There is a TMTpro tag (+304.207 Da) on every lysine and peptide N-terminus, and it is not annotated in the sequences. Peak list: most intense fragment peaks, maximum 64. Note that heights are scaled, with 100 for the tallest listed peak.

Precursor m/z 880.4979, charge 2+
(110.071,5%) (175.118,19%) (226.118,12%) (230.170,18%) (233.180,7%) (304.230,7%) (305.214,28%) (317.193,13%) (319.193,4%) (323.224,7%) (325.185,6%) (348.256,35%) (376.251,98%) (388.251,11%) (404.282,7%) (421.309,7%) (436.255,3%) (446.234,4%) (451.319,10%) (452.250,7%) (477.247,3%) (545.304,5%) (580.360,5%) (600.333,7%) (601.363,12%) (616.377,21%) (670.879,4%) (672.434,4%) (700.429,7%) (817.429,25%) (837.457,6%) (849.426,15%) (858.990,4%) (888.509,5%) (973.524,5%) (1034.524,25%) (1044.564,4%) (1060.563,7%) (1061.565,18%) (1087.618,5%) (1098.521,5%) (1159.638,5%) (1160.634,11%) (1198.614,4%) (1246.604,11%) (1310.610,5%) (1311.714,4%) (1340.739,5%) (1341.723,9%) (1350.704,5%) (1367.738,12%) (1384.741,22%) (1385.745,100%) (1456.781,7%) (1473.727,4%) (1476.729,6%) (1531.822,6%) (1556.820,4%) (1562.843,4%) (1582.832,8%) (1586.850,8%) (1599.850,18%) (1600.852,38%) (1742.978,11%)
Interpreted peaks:
175.118 → y1
317.193 → y3
446.234 → y4
545.304 → y5
973.524 → y9
1060.563 → y10
1159.638 → y11
1384.741 → y13
376.251 → b1
601.363 → b3
700.429 → b4
888.509 → b6
348.256 → a1
672.434 → a4
325.185 → internal PQV
305.214 → whole tag
Top candidate: APQVSTP[+15.9949]TLVEAAR
How sure: likely
Close rivals: -
Observed mass: 1758.981 Da

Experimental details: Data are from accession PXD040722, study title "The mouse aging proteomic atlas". Taxonomy: Mus musculus. Proteomic atlas of aging across eight mouse tissues (aorta, brain, heart, kidney, liver, lung, gastrocnemius muscle, abdominal skin) from male mice aged 6, 15, 24 and 30 months, with 4 biological replicates per age. Whole-tissue lysates and, for five tissues, a low-soluble protein-enriched fraction were analysed with TMT16plex labelling, so each multiplexed run combines all ages. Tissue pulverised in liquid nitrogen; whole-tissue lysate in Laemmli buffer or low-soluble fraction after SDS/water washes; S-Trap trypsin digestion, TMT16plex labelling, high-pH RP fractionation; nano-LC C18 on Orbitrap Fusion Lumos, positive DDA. Conditions of this sample: strain: C57BL/6J; genotype: wild type; mixed in run: ages 6, 15, 24 and 30 months. Proteolytic enzyme: trypsin. Mass spectrometer: Orbitrap Fusion Lumos.